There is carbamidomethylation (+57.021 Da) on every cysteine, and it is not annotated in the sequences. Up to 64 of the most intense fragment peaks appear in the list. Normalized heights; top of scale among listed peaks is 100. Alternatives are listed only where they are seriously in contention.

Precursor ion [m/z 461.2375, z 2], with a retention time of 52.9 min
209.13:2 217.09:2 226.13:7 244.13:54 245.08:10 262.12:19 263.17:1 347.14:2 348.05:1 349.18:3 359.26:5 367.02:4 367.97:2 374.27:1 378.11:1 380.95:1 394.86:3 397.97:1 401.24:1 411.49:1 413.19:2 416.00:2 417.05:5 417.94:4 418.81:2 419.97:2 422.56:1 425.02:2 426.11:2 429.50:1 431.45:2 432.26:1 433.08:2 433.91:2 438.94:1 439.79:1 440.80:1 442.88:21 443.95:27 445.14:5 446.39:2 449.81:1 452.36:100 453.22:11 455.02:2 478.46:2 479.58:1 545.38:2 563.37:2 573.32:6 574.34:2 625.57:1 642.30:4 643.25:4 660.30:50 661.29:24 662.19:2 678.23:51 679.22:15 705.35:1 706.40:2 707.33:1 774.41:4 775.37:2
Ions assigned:
m/z 226.13: y2-H2O
m/z 244.13: y2
m/z 262.12: b2
m/z 349.18: b3
m/z 359.26: y3
m/z 452.36: prec-H2O²⁺
m/z 573.32: y5
m/z 574.34: y5 M+1
m/z 642.30: y6-H2O
m/z 643.25: y6-NH3
m/z 660.30: y6
m/z 678.23: b6
m/z 679.22: b6 M+1
m/z 774.41: y7
m/z 775.37: b7
Plausible peptides:
1. FNSLTDPK [99%]
Theoretical neutral mass: 920.4603 Da
Error: +0.1 ppm
Intensity explained: 65%
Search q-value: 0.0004
Measured neutral mass: 920.460 Da
Residues the ladder does not order: L4-T5

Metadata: The sample was digested using trypsin. Instrument: LTQ Orbitrap Velos; fragmentation: CID. Fragment m/z values are accurate only to about 0.5.